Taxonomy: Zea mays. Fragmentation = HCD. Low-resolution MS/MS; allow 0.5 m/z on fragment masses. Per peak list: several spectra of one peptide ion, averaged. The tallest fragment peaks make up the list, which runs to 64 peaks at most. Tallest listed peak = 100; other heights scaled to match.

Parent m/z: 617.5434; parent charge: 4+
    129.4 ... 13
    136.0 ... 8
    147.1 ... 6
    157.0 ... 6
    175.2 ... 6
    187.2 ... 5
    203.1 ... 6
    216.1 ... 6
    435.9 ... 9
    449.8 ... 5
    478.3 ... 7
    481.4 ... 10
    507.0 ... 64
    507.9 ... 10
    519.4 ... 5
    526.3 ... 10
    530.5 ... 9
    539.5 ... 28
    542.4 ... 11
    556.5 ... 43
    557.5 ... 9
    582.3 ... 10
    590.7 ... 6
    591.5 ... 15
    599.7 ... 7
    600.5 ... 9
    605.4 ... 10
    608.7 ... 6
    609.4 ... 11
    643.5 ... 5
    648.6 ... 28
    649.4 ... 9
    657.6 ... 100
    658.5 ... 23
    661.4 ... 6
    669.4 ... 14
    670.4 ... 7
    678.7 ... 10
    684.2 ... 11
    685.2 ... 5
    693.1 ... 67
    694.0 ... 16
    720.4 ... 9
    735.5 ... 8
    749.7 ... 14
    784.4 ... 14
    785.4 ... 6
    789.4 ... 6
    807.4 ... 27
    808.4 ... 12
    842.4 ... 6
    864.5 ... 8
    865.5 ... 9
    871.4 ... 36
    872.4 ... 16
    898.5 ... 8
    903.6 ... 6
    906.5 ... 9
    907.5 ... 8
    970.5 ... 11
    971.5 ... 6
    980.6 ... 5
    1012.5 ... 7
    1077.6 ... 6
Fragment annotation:
147.1 → y1 +K
582.3 → y5
669.4 → y6 +S
784.4 → y7 +D
871.4 → y8 +S
970.5 → y9 +V
542.4 → y10(2+) +L
735.5 → b7
898.5 → b8 +Y
449.8 → b8(2+)
1012.5 → b9 +N
507.0 → b9(2+)
556.5 → b10(2+) +V
657.6 → b12(2+) +SD
693.1 → b13(2+) +A
749.7 → b14(2+) +L
842.4 → b16(2+) +VS
661.4 → b6-NH3
648.6 → b12-H2O(2+)
670.4 → y6 iso1
872.4 → y8 iso1
971.5 → y9 iso1
Top candidate: RPSHLSGYNVSDALVSDSSNSM[Oxidation]K [confident, 99%]
PTMs: oxidation on M22
Calculated monoisotopic mass: 2466.1445 Da
Order not fixed by the main ion series: R1-G7, S11-D12, S19-M22